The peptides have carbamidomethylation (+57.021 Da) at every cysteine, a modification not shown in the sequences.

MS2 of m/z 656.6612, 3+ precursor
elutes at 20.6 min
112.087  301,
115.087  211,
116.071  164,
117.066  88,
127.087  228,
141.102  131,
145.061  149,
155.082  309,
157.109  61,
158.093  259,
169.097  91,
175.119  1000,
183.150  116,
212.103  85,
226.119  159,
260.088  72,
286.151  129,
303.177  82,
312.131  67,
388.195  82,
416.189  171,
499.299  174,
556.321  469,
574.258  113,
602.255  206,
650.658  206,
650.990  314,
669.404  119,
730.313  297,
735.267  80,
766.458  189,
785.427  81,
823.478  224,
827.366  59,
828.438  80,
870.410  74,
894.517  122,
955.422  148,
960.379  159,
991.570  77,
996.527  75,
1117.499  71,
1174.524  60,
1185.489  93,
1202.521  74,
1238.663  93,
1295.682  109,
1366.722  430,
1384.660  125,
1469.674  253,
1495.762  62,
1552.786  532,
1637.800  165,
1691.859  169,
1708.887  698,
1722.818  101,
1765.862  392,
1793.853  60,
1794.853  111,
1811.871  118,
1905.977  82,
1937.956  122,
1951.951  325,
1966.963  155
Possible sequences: unassigned
Neutral mass: 1966.962 Da

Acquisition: Organism: Equus caballus. Recorded for this sample: material: superficial digital flexor tendon fascicles; time: 1-2 years. Cleaved with trypsin. Which instrument? Q Exactive.